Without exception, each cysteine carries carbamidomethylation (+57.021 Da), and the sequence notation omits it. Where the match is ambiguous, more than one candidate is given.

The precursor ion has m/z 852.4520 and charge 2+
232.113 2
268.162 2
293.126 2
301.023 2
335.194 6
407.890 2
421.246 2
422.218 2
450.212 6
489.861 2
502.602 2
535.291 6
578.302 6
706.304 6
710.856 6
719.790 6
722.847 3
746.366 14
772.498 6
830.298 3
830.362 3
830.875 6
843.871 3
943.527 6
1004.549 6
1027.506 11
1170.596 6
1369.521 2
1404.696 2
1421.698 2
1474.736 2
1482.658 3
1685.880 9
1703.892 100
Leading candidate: LVAHNYESIVKDTSK
Conf.: very likely, 90%
Alternative assignments: none
Calculated monoisotopic mass: 1702.8890 Da
Precursor mass error: +0.3 ppm
Share of listed intensity explained: 21%
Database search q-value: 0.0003
Measured neutral mass: 1702.889 Da
Stretches of unproven order: L1-V2, Y6-I9, D12-K15
Fragment assignments: 746.37: y13++, 1027.51: b9+, 450.21: y4+, 535.29: b5+, 578.30: y5+, 710.86: y12++, 421.25: b4+

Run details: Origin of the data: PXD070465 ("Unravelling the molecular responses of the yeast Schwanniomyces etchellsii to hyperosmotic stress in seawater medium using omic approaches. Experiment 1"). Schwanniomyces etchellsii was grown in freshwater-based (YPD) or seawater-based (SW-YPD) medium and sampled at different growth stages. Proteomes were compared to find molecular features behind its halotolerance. Sample details: organism: Schwanniomyces etchellsii; strain: CECT 11406; material: yeast cells. Cleaved with trypsin. The data come from TripleTOF 6600+.